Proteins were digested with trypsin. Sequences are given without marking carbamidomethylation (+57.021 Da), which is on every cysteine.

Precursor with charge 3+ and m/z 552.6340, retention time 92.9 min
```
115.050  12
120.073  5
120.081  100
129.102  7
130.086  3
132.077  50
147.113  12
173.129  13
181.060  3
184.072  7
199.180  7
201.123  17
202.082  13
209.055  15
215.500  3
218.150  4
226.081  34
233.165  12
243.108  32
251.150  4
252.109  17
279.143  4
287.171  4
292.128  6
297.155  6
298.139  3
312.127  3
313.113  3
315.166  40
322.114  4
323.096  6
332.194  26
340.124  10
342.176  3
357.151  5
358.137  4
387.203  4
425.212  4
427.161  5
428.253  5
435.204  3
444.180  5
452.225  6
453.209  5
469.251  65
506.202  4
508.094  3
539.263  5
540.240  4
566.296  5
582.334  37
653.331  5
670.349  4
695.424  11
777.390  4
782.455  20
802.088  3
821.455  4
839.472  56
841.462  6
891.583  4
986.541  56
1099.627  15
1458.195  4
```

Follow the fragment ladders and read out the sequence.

For precursor m/z 552.6340 and charge 3+: neutral mass 1654.880 Da.

Take water plus a proton (19.018) as the start and read the y series from the C-terminus:
y1 147.113: +128.095 = K
y2 218.150: +71.037 = A
y3 332.194: +114.044 = N
y4 469.251: +137.057 = H
y5 582.334: +113.083 = L/I
y6 695.424: +113.090 = L/I
y7 782.455: +87.031 = S
y8 839.472: +57.017 = G
y9 986.541: +147.069 = F
y10 1099.627: +113.086 = L/I
Taking the last y ion from MH+ leaves 556.26 = an unassigned stretch

b series, read from the N-terminus, starting from a proton (1.007):
b2 243.108: +242.101 = a gap consistent with N + Q
b3 357.151: +114.043 = N
b4 444.180: +87.029 = S
b6 670.349: +226.169 = a mass that would fit L/I + L/I

Across the two ladders, b 444.180 to the complement of y 1099.627: 113.09 = L/I

Putting the steps together: <242.101>NSLLFGSLLHNAK. This is not a full sequence. I and L are not distinguished.

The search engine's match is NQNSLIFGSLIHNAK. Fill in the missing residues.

Gap 242.101 -> NQ (242.102)
Calculated mass 1654.879 Da; observed 1654.880 Da.

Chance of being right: 0.99
Explained peaks: {"120.081": "Imm-F", "129.102": "y1-H2O", "130.086": "y1-NH3", "147.113": "y1", "184.072": "internal NS-H2O", "201.123": "y2-NH3", "202.082": "internal NS", "218.150": "y2", "226.081": "b2-NH3", "243.108": "b2", "251.150": "internal IH", "252.109": "internal HN", "292.128": "internal FGS", "315.166": "y3-NH3", "332.194": "y3", "340.124": "b3-NH3", "357.151": "b3", "427.161": "b4-NH3", "444.180": "b4", "452.225": "y4-NH3", "469.251": "y4", "539.263": "b5-H2O", "540.240": "b5-NH3", "582.334": "y5", "653.331": "b6-NH3", "670.349": "b6", "695.424": "y6", "782.455": "y7", "821.455": "y8-H2O", "839.472": "y8", "986.541": "y9", "1099.627": "y10"}